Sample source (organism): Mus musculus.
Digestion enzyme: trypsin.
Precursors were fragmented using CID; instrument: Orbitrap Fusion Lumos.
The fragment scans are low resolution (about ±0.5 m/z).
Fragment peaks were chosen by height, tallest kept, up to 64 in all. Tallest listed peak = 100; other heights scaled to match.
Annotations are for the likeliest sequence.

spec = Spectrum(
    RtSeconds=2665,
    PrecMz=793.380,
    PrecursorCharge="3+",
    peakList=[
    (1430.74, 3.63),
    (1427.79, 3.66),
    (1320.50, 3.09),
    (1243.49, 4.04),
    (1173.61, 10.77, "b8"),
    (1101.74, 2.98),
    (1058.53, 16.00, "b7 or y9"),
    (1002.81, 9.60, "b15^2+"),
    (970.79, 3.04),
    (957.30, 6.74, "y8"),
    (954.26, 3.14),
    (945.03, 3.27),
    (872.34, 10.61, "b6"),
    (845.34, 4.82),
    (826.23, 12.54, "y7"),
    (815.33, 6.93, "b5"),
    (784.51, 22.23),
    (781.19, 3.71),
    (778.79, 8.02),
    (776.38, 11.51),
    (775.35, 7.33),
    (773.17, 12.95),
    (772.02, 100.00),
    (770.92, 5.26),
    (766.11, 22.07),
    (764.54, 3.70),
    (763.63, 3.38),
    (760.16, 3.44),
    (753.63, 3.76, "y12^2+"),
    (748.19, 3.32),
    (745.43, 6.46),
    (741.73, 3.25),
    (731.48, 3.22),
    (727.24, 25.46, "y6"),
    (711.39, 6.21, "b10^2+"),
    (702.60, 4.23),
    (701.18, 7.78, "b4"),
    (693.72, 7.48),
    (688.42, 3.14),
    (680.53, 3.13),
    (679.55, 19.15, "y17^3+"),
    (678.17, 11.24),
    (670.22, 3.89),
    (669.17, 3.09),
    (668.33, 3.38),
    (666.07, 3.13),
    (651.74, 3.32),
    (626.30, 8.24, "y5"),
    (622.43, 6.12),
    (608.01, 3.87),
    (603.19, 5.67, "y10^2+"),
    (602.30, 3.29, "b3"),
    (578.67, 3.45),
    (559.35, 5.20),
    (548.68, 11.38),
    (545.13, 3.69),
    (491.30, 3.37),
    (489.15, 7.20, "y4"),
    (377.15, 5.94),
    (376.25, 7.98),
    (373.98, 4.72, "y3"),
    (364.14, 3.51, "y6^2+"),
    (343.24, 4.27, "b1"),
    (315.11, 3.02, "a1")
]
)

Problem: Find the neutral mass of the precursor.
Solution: The value is 2377.118 Da, the product of (m/z − 1.00728) and 3.

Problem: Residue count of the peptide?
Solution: Length: 18 residues.

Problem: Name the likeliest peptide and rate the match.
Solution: [TMT6plex]-IMQVNGWDM[Oxidation]TMVTHDQAR
Certainty: secure, 98%

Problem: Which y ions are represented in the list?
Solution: y3, y4, y5, y6, y7, y8, y10, y12 and y17.

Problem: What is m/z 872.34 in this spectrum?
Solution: The ion b6 gives the peak at m/z 872.34; it corresponds to the first 6 residues (IMQVNG), charge 1+.

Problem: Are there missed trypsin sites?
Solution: No.

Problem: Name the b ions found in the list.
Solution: b1, b3, b4, b5, b6, b8, b10 and b15.